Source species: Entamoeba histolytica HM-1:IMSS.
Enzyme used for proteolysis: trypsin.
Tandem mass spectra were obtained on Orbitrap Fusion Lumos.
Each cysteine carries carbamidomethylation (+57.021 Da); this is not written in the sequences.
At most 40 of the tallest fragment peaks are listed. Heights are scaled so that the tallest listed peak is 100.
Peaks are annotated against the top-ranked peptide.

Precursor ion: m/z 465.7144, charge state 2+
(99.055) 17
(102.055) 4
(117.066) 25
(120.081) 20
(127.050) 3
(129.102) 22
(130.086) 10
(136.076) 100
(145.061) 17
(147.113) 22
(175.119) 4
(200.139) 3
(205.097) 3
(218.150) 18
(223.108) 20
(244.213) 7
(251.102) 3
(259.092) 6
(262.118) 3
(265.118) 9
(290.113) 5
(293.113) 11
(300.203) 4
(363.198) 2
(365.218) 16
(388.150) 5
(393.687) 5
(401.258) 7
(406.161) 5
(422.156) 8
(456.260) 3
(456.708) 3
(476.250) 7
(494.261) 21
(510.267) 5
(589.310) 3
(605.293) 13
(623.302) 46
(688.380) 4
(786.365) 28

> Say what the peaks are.
Imm-E = 102.055 | a_2 = 117.066 | Imm-F = 120.081 | b_2-H2O = 127.050 | y_1-H2O = 129.102 | y_1-NH3 = 130.086 | Imm-Y = 136.076 | b_2 = 145.061 | y_1 = 147.113 | y_2-H2O = 200.139 | y_2 = 218.150 | SY-CO internal = 223.108 | SY internal = 251.102 | EE internal = 259.092 | YE-CO internal = 265.118 | b_3-H2O = 290.113 | YE internal = 293.113 | y_3 = 365.218 | EEF-H2O internal = 388.150 | y_6++ = 393.687 | EEF internal = 406.161 | YEE internal = 422.156 | parent-H2O++ = 456.708 | y_4-H2O = 476.250 | y_4 = 494.261 | y_5-H2O = 605.293 | y_5 = 623.302 | y_6 = 786.365

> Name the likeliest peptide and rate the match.
  GSYEEFAK (confidence 0.99)

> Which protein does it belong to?
Flavodoxin-like domain-containing protein (EHI_198580, C4LWQ4), residues 129 to 136.

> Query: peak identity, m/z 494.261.
Ion y_4 is the peak at m/z 494.261: the last 4 residues (EFAK), charge 1+.

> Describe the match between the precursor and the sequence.
Referenced to the computed m/z of 465.7138, the error is +1.3 ppm.